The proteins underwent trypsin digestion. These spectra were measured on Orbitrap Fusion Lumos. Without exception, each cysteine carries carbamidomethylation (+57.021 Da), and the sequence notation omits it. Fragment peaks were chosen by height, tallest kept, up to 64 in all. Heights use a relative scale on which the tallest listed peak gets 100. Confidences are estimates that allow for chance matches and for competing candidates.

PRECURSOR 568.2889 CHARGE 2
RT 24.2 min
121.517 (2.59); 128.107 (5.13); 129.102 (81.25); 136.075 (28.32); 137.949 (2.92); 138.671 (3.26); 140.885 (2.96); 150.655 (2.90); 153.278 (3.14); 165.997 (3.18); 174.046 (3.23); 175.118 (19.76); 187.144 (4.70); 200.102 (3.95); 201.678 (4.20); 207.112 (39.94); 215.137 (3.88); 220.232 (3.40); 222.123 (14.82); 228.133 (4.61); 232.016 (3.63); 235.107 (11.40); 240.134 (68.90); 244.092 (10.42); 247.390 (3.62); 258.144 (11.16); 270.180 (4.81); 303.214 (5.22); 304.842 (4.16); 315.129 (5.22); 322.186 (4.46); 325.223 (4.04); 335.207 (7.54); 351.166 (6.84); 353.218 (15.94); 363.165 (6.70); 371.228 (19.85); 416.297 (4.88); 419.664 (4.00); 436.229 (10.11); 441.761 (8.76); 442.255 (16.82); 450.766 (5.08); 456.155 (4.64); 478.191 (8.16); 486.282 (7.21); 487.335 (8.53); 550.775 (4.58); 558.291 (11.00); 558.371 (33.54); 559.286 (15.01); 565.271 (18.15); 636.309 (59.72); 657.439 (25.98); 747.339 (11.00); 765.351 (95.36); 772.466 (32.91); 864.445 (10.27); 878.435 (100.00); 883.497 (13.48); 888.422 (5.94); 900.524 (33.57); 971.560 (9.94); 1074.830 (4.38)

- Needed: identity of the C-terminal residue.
  Arginine, written R.

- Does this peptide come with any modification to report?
  No modifications to list.

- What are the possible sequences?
  EKIEAENFR, near certain

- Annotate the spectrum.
  175.118 -> y1 | 240.134 -> b2-H2O | 244.092 -> int. EN | 258.144 -> b2 | 315.129 -> int. AEN | 322.186 -> y2 | 353.218 -> b3-H2O | 371.228 -> b3 | 436.229 -> y3 | 559.286 -> precursor-H2O++ | 565.271 -> y4 | 636.309 -> y5 | 747.339 -> y6-H2O | 765.351 -> y6 | 878.435 -> y7
Further peaks fit a co-eluting peptide: YAQDVAALKR (2+, m/z 567.82): 235.107 -> b2 | 303.214 -> y2 | 363.165 -> b3 | 416.297 -> y3 | 478.191 -> b4 | 487.335 -> y4 | 558.371 -> y5 | 657.439 -> y6 | 772.466 -> y7 | 900.524 -> y8 | 971.560 -> y9